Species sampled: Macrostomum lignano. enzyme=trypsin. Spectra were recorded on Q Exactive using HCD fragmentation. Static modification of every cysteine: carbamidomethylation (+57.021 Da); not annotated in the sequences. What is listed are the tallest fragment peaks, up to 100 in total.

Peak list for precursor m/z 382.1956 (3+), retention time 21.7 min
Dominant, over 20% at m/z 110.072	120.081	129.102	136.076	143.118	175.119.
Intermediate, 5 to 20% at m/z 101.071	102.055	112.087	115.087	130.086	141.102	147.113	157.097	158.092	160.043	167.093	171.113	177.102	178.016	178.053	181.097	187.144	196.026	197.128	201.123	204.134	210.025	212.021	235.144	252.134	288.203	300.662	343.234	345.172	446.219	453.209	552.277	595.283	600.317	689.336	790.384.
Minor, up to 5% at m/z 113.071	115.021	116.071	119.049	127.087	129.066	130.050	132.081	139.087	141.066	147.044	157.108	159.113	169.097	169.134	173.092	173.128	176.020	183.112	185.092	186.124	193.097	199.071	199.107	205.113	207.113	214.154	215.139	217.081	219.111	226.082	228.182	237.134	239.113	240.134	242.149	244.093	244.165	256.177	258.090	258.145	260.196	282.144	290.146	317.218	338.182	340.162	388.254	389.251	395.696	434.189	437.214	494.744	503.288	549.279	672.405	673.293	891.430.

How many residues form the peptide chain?
Peptide length = 10 residues.

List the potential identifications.
GVPTTHVYDR (0.99)

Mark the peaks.
129.102: a2+; 136.076: Y immonium; 175.119: y1+; 110.072: H immonium; 552.277: y4+; 345.172: y5++; 453.209: y3+; 157.097: b2+; 158.092: y1-NH3+; 171.113: internal-PT-CO; 689.336: y5+; 197.128: internal-VP; 112.087: R-NH3 immonium; 790.384: y6+; 181.097: internal-PT-H2O; 446.219: y7++; 437.214: y7-H2O++; 239.113: internal-TH; 139.087: b2-H2O+; 237.134: internal-HV; 290.146: y2+; 169.134: internal-VP-CO; 891.430: y7+; 338.182: internal-THV; 199.107: internal-PT; 395.696: y6++; 157.108: y1-H2O+; 494.744: y8++; 340.162: internal-TTH

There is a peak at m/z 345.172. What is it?
That peak, m/z 345.172, is y5++: the last 5 residues (HVYDR), charge 2+.

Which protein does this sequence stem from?
Uncharacterized protein (BOX15_Mlig009694g1, A0A267H0E9), residues 2114 to 2123 (other genes whose proteins hold it: 2).

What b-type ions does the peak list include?
b2.

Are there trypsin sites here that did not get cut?
The peptide contains none.